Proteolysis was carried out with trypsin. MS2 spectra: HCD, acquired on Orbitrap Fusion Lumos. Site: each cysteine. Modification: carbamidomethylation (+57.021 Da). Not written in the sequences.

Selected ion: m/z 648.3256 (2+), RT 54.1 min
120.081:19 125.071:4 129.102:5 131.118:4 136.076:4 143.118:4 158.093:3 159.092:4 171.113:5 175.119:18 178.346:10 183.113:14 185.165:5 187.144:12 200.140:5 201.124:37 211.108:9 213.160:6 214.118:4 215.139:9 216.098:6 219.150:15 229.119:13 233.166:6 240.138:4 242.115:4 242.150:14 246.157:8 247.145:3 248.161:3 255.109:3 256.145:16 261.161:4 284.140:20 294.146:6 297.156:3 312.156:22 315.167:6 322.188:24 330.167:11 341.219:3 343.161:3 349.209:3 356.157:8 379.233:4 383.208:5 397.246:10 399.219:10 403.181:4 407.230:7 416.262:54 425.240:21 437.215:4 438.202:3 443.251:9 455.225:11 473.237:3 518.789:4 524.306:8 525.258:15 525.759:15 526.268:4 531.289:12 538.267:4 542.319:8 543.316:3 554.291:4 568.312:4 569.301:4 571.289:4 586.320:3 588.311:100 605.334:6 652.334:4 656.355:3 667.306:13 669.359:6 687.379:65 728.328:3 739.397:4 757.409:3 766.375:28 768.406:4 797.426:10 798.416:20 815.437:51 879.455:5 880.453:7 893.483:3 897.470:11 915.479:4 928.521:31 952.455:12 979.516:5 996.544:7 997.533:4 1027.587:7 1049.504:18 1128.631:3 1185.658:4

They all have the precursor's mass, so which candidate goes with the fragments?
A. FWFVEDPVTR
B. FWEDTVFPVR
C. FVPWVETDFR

Final answer: C, FVPWVETDFR. The counts of b and y ions that match are 2 for A, 1 for B and 10 for C.

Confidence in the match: 99%
Peaks accounted for:
* 120.08 = imm. F
* 158.09 = y1-NH3
* 159.09 = imm. W
* 175.12 = y1
* 219.15 = a2
* 247.15 = b2
* 322.19 = y2
* 437.22 = y3
* 525.26 = y8++
* 525.76 = y8++ M+1
* 538.27 = y4
* 667.31 = y5
* 766.38 = y6
* 952.46 = y7
* 1049.50 = y8